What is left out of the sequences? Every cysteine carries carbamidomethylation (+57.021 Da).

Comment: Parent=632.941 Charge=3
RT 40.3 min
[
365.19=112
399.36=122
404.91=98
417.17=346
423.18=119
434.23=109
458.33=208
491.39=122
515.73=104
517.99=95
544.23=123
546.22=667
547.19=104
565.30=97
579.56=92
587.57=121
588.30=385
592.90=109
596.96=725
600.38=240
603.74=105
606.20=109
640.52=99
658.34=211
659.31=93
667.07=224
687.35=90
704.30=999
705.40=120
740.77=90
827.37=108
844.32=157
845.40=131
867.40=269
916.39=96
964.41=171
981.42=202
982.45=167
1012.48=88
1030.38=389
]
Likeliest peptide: QASEQN[Deamidated]WANYSAEQNR
Estimated confidence: 70%
Other candidates: Q[Deamidated]ASEQNWANYSAEQNR (10%); QASEQ[Deamidated]NWANYSAEQNR (5%); QASEQNWAN[Deamidated]YSAEQNR (5%)
The doubt is over which residue is modified.
Marked peaks for the leading candidate:
ion	m/z
y3	417.17
y7 2+	434.23
y8 2+	491.39
b9 2+	515.73
b5	544.23
y4	546.22
y4 M+1	547.19
b10-H2O 2+	588.30
b10 2+	596.96
y6	704.30
y6 M+1	705.40
b13 2+	740.77
b7-H2O	827.37
y7	867.40
b8	916.39
y8-NH3	964.41
y8	981.42
b9	1030.38

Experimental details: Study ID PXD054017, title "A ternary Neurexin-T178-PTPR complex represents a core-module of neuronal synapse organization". The study covers Mus musculus and Rattus norvegicus. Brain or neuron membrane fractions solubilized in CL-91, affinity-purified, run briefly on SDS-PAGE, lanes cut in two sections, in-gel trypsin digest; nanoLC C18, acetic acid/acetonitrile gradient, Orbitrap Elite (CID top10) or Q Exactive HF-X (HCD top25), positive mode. Conditions of this sample: material: brain membrane fraction; treatment: affinity purification with anti-NXPH3; method: Orbitrap Elite, CID top10. enzyme=trypsin. The fragmentation method was CID. Fragment tolerance: 0.5 m/z.